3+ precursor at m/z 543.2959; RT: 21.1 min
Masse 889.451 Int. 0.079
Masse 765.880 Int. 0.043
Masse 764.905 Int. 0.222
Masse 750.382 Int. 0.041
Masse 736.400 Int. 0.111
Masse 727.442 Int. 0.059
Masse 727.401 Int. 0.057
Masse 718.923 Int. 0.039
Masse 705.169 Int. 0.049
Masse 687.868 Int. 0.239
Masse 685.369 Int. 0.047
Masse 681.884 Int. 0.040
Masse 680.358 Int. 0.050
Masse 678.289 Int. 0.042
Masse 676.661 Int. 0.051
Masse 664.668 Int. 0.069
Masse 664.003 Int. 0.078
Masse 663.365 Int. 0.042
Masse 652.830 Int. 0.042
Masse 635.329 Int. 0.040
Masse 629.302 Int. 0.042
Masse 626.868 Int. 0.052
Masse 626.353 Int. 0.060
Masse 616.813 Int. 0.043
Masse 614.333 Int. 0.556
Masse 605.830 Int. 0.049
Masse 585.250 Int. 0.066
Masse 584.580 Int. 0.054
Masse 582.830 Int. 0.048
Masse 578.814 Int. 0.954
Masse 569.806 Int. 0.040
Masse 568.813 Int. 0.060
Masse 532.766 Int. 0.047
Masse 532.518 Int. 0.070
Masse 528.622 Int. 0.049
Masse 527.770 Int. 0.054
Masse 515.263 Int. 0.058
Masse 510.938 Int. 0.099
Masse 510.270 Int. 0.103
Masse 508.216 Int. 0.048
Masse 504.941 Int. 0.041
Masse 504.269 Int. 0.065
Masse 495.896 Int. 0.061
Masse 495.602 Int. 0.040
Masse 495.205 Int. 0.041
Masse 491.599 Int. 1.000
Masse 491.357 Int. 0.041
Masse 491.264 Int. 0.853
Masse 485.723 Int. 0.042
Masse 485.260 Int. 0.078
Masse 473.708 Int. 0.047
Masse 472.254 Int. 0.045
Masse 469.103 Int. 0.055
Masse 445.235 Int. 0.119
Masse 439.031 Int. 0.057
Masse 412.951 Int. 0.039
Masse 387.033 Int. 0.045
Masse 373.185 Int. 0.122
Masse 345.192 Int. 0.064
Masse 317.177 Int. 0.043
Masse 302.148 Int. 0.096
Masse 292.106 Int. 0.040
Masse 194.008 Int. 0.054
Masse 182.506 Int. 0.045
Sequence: VGPFAPGITEKTPEGK 0.90
PTMs: none; Chemical formula: C74H118N18O23; Precursor mass error: +2.5 ppm; Share of listed intensity explained: 65%; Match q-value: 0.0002; From protein: Perilipin-3 (Plin3, Q9DBG5); Residues: 422-437; Observed mass: 1626.866 Da
Peak annotations:
Masse 889.451 Int. 0.079 [y8+]
Masse 765.880 Int. 0.043 [unassigned]
Masse 764.905 Int. 0.222 [y15++]
Masse 750.382 Int. 0.041 [unassigned]
Masse 736.400 Int. 0.111 [y14++]
Masse 727.442 Int. 0.059 [unassigned]
Masse 727.401 Int. 0.057 [unassigned]
Masse 718.923 Int. 0.039 [unassigned]
Masse 705.169 Int. 0.049 [unassigned]
Masse 687.868 Int. 0.239 [y13++]
Masse 685.369 Int. 0.047 [unassigned]
Masse 681.884 Int. 0.040 [unassigned]
Masse 680.358 Int. 0.050 [unassigned]
Masse 678.289 Int. 0.042 [unassigned]
Masse 676.661 Int. 0.051 [unassigned]
Masse 664.668 Int. 0.069 [unassigned]
Masse 664.003 Int. 0.078 [unassigned]
Masse 663.365 Int. 0.042 [unassigned]
Masse 652.830 Int. 0.042 [unassigned]
Masse 635.329 Int. 0.040 [unassigned]
Masse 629.302 Int. 0.042 [unassigned]
Masse 626.868 Int. 0.052 [unassigned]
Masse 626.353 Int. 0.060 [int PGITEK]
Masse 616.813 Int. 0.043 [unassigned]
Masse 614.333 Int. 0.556 [y12++]
Masse 605.830 Int. 0.049 [unassigned]
Masse 585.250 Int. 0.066 [unassigned]
Masse 584.580 Int. 0.054 [unassigned]
Masse 582.830 Int. 0.048 [unassigned]
Masse 578.814 Int. 0.954 [y11++]
Masse 569.806 Int. 0.040 [y11-H2O++]
Masse 568.813 Int. 0.060 [unassigned]
Masse 532.766 Int. 0.047 [unassigned]
Masse 532.518 Int. 0.070 [unassigned]
Masse 528.622 Int. 0.049 [unassigned]
Masse 527.770 Int. 0.054 [unassigned]
Masse 515.263 Int. 0.058 [unassigned]
Masse 510.938 Int. 0.099 [unassigned]
Masse 510.270 Int. 0.103 [y15+++]
Masse 508.216 Int. 0.048 [unassigned]
Masse 504.941 Int. 0.041 [unassigned]
Masse 504.269 Int. 0.065 [unassigned]
Masse 495.896 Int. 0.061 [unassigned]
Masse 495.602 Int. 0.040 [unassigned]
Masse 495.205 Int. 0.041 [unassigned]
Masse 491.599 Int. 1.000 [y14+++ M+1]
Masse 491.357 Int. 0.041 [unassigned]
Masse 491.264 Int. 0.853 [y14+++]
Masse 485.723 Int. 0.042 [unassigned]
Masse 485.260 Int. 0.078 [unassigned]
Masse 473.708 Int. 0.047 [unassigned]
Masse 472.254 Int. 0.045 [b5+]
Masse 469.103 Int. 0.055 [unassigned]
Masse 445.235 Int. 0.119 [y8++]
Masse 439.031 Int. 0.057 [unassigned]
Masse 412.951 Int. 0.039 [unassigned]
Masse 387.033 Int. 0.045 [unassigned]
Masse 373.185 Int. 0.122 [int GPFA]
Masse 345.192 Int. 0.064 [unassigned]
Masse 317.177 Int. 0.043 [unassigned]
Masse 302.148 Int. 0.096 [int GPF]
Masse 292.106 Int. 0.040 [unassigned]
Masse 194.008 Int. 0.054 [unassigned]
Masse 182.506 Int. 0.045 [unassigned]

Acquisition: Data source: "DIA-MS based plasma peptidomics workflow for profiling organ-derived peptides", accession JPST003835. Species: Mus musculus. Sample details: material: pancreas; extract: endogenous peptide extract. Keep in mind that nobody digested this sample with a protease before measuring it. The instrument used was timsTOF HT.